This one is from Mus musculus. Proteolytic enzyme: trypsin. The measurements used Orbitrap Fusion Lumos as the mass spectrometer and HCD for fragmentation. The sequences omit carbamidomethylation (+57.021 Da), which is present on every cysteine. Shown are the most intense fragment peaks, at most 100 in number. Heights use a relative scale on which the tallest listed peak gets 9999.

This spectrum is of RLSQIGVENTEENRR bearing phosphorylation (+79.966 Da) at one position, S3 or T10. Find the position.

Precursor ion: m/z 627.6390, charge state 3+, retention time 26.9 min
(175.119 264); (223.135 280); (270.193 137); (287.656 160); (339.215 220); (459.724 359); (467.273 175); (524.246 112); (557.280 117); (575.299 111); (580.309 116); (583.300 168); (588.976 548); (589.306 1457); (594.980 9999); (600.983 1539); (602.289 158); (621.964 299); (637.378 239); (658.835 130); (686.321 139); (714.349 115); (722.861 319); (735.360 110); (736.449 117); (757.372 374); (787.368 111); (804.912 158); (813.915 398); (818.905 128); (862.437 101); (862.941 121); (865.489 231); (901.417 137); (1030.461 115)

Assigned site S3: RLS[Phospho]QIGVENTEENRR. Agreement with y_7²⁺ at 459.724, y_10²⁺ at 602.289 and y_12²⁺ at 722.861 is found for S3 but not for T10.

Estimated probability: 99%
Labelled peaks:
| m/z | ion |
|---|---|
| 175.119 | y_1 |
| 223.135 | y_3²⁺ |
| 270.193 | b_2 |
| 287.656 | y_4²⁺ |
| 339.215 | b_3-H3PO4 |
| 459.724 | y_7²⁺ |
| 467.273 | b_4-H3PO4 |
| 524.246 | y_8²⁺ |
| 557.280 | y_4-NH3 |
| 594.980 | prec-H3PO4³⁺ |
| 602.289 | y_10²⁺ |
| 621.964 | prec-NH3³⁺ |
| 637.378 | b_6-H3PO4 |
| 658.835 | y_11²⁺ |
| 686.321 | y_5-NH3 |
| 714.349 | y_12-NH3²⁺ |
| 722.861 | y_12²⁺ |
| 735.360 | b_6 |
| 736.449 | b_7-H3PO4 |
| 757.372 | y_13-H3PO4²⁺ |
| 787.368 | y_6-NH3 |
| 804.912 | b_14-H3PO4²⁺ |
| 813.915 | y_14-H3PO4²⁺ |
| 865.489 | b_8-H3PO4 |
| 901.417 | y_7-NH3 |
| 1030.461 | y_8-NH3 |